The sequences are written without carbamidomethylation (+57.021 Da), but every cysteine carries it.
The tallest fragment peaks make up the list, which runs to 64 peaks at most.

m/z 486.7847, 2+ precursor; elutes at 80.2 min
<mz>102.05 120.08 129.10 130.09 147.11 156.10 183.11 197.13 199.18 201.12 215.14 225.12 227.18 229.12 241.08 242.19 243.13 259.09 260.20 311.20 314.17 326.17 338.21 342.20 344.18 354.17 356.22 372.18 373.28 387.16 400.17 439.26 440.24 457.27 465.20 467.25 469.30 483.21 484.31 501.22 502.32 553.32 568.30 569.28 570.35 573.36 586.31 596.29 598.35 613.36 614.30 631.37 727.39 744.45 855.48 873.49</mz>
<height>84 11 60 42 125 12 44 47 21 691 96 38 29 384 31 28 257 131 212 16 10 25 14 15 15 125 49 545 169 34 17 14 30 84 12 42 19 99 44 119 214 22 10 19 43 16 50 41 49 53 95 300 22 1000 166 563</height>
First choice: VELEELLK
Confidence: high
Also possible: n/a
Formula: C44H77N9O15 | Calculated mass: 971.5539 Da | Intensity explained: 86% | Bonds covered: 7 of 7 | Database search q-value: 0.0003 | Observed mass: 971.555 Da | Stretches of unproven order: none
Annotation: 147.11 y1, 260.20 y2, 373.28 y3, 502.32 y4, 631.37 y5, 744.45 y6, 873.49 y7, 229.12 b2, 342.20 b3, 129.10 y1-H2O, 130.09 y1-NH3, 242.19 y2-H2O, 484.31 y4-H2O, 613.36 y5-H2O, 855.48 y7-H2O, 201.12 a2, 199.18 internal-LL-CO, 215.14 internal-EL-CO, 225.12 internal-EL-H2O, 227.18 internal-LL, 241.08 internal-EE-H2O, 243.13 internal-EL, 259.09 internal-EE, 338.21 internal-ELL-H2O, 354.17 internal-ELE-H2O, 356.22 internal-ELL, 372.18 internal-ELE, 501.22 internal-ELEE, 102.05 immonium E

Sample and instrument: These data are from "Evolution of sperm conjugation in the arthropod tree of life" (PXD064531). Recorded for this sample: organism: Cuerna striata; material: spermatostyles (pooled from several males); extract: SDS-PAGE gel slice, in-gel tryptic digest; fraction: gel slice 2. Digestion enzyme: trypsin. Instrument: Orbitrap Fusion Lumos.